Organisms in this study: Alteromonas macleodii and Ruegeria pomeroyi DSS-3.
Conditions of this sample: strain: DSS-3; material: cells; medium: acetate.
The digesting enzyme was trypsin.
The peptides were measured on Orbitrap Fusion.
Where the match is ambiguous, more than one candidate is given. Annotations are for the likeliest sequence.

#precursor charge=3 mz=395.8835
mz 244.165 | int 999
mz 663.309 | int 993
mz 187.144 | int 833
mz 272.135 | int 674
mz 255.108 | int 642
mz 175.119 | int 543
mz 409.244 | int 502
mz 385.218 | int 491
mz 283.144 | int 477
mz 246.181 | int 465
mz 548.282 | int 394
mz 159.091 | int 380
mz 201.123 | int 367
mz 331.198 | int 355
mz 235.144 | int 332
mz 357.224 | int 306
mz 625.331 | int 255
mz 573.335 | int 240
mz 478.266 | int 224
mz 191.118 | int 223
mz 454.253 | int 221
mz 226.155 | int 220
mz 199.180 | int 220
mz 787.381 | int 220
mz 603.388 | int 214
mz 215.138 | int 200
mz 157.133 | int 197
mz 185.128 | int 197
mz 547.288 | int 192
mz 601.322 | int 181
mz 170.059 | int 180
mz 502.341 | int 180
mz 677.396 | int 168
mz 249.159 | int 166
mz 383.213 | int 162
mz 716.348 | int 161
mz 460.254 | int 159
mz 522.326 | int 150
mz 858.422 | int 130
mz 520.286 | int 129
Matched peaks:
* 175.119 = y1
* 383.213 = y3
* 454.253 = y4
* 601.322 = y5
* 716.348 = y6
* 787.381 = y7
* 858.422 = y8
* 215.138 = b2
* 187.144 = a2
Best candidate: TLLAADFAHAR
Match probability: 0.99
Other possibilities: none
Formula: C53H84N16O15
Calculated monoisotopic mass: 1184.6302 Da
Mass error: -1.3 ppm
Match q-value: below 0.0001
From protein: Uncharacterized protein (SPO3714, Q5LM50)
Residues: 64-74
Taxon: Ruegeria pomeroyi
Stretches of unproven order: T1-L2, H9-A10
Probable second peptide in the scan: DRLYDIYVK (3+, m/z 395.55): y2 246.181, b2 272.135, b3 385.218, y3 409.244, y4 522.326, b4 548.282, b5 663.309